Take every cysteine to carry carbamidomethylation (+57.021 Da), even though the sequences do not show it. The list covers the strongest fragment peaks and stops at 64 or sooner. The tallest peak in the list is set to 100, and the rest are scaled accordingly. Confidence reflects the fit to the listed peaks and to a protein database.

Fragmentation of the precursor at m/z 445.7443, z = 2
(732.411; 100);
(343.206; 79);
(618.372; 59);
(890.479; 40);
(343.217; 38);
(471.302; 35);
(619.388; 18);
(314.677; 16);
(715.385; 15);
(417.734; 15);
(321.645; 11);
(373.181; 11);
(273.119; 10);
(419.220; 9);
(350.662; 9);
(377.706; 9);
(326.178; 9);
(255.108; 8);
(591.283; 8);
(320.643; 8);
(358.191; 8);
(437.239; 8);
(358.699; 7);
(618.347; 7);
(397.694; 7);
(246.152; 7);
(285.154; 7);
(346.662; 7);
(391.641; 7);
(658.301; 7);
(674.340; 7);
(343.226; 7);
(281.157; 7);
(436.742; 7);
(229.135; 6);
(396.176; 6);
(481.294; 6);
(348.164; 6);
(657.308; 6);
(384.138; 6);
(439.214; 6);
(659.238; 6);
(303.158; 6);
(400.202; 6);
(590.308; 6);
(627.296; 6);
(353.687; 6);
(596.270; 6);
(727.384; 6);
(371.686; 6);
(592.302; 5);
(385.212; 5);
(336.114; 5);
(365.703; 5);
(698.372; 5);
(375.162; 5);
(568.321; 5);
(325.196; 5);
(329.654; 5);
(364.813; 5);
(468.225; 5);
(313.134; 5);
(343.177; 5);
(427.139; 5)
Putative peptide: GTNFKPAR (confidence 0.99)
Modified residues: none | Molecular formula: C39H63N13O11 | Mass error: -3.3 ppm | Intensity explained: 51% | Cleavages seen: 5 of 7 | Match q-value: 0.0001 | Neutral mass: 889.474 Da | Cleavage: one end was not made by the enzyme
Explained peaks: 732.411 [y6], 343.206 [y3], 618.372 [y5], 890.479 [precursor], 471.302 [y4], 715.385 [y6-NH3], 273.119 [b3], 326.178 [y3-NH3], 255.108 [b3-H2O], 358.191 [y6-NH3²⁺], 437.239 [precursor-NH3²⁺], 246.152 [y2], 436.742 [precursor-H2O²⁺], 698.372 [b7-H2O], 325.196 [y3-H2O]

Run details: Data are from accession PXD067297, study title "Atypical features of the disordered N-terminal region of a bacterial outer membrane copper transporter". Source species: Caulobacter vibrioides NA1000. Sample conditions: strain: NA1000; medium: PYE. Protease for the digest: trypsin. Data acquired on timsTOF Pro.